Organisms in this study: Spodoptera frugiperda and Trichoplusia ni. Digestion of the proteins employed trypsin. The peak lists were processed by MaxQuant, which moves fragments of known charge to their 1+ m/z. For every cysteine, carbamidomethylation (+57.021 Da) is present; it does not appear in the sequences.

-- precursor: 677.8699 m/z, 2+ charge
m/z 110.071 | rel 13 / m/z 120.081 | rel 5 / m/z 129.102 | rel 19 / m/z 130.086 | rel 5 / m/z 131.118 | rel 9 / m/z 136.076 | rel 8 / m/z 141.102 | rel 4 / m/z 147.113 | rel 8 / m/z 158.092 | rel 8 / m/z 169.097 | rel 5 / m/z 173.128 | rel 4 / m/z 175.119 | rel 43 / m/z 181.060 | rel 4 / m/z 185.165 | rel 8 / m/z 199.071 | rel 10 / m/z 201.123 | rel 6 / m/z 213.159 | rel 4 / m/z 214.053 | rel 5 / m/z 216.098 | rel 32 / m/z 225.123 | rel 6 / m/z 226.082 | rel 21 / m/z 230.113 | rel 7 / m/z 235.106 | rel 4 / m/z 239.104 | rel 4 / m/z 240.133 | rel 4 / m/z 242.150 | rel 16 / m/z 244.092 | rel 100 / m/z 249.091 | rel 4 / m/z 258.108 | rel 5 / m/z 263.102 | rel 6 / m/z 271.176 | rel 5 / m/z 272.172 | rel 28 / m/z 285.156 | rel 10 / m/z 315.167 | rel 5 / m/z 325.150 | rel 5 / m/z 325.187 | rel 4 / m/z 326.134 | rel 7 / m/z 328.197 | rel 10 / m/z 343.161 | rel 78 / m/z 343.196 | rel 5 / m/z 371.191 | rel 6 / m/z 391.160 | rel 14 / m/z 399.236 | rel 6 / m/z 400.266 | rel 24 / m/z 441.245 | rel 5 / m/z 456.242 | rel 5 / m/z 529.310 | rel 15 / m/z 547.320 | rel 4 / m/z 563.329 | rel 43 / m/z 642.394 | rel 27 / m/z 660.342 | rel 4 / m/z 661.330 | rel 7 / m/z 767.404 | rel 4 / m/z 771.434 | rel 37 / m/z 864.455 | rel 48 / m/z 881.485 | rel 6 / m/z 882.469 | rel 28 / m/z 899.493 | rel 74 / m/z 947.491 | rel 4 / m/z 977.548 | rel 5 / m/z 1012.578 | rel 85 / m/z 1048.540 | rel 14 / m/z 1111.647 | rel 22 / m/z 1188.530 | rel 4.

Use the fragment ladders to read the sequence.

The neutral mass calculated from the precursor m/z 677.8699 and charge 2+ is 1353.725 Da.

y series, reading in from the C-terminus, initial value water plus a proton (19.018):
y1 175.119: +156.101 = R
y2 272.172: +97.053 = P
y3 400.266: +128.094 = K
y4 529.310: +129.044 = E
y5 642.394: +113.084 = L/I
y6 771.434: +129.040 = E
y7 899.493: +128.059 = Q
y8 1012.578: +113.085 = L/I
y9 1111.647: +99.069 = V
Subtract the last y ion from the whole peptide (MH+): 243.09 = a gap that fits D + Q, or E + N, or G + W (order open)

The b series goes from the N-terminus, and its starting value is a proton (1.007):
b2 244.092: +243.085 = a gap that fits D + Q, or E + N, or G + W (order open)
b3 343.161: +99.069 = V
b4 456.242: +113.081 = L/I

Putting the steps together: [243.085]VLQELEKPR. This is not a full sequence. Leu and Ile weigh the same, so both are written L.

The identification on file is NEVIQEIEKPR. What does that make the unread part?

- NE: calculated 243.086, observed 243.085
Peptide mass: 1353.725 Da (calculated).

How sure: 99%
Ion assignments: 158.09 y1-NH3, 175.12 y1, 185.17 internal VI-CO, 213.16 internal VI, 216.10 a2, 226.08 b2-H2O, 230.11 internal QE-CO, 242.15 internal IQ, 244.09 b2, 258.11 internal QE, 272.17 y2, 315.17 a3, 325.15 b3-H2O, 326.13 b3-NH3, 343.16 b3, 371.19 internal IQE, 400.27 y3, 441.25 y7-H2O^2, 456.24 b4, 529.31 y4, 547.32 y9-H2O^2, 642.39 y5, 771.43 y6, 881.49 y7-H2O, 882.47 y7-NH3, 899.49 y7, 1012.58 y8, 1111.65 y9